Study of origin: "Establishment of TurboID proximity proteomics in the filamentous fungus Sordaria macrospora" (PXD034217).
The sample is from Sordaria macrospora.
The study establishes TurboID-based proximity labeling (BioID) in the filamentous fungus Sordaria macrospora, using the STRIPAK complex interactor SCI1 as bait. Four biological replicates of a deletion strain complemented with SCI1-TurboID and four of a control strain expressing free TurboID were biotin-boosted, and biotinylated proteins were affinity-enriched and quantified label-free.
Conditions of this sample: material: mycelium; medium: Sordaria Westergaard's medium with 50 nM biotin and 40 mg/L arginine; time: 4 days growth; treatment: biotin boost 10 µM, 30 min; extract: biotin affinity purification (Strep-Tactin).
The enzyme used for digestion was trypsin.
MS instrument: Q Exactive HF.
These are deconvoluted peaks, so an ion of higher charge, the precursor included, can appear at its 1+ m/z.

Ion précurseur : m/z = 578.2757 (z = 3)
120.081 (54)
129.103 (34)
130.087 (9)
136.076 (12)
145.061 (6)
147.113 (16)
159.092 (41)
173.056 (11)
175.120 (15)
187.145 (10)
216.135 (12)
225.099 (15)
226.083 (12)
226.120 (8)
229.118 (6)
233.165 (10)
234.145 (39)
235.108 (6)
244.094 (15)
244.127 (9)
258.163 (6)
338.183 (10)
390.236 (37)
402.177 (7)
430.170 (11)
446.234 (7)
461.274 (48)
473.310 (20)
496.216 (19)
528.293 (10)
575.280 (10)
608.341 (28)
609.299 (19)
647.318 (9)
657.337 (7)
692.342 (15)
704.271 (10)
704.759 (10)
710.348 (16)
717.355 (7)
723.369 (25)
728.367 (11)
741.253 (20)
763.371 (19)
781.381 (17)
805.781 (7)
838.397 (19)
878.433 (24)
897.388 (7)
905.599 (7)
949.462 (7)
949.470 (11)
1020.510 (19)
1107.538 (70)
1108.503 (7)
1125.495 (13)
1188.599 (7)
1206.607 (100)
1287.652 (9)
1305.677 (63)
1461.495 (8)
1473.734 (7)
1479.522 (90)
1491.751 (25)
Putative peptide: N[Deamidated]GVSHLTANDDFAGVSK (98%)
Modifications: deamidation on N1 | Formula: C73H113N21O28 | Monoisotopic mass: 1731.8064 Da | Intensity explained: 37% | Cleavages seen: 12 of 16 | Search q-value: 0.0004 | Source protein: Biotin carboxylase (SMACR_09567, A0A8S8ZG96) | Order taken from the database: N1-G2, V3-H5, G14-V15
Assignments: y1+ (147.113); y2+ (234.145); y4+ (390.236); y5+ (461.274); y6+ (608.341); y7+ (723.369); y8+ (838.397); b2+ (173.056); b5+ (496.216); b6+ (609.299); b7+ (710.348); b8+ (781.381); y1-H2O+ (129.103); y1-NH3+ (130.087); y2-H2O+ (216.135); b7-H2O+ (692.342); b8-H2O+ (763.371); a2+ (145.061); a3+ (244.127); int SHL (338.183); imm. F (120.081)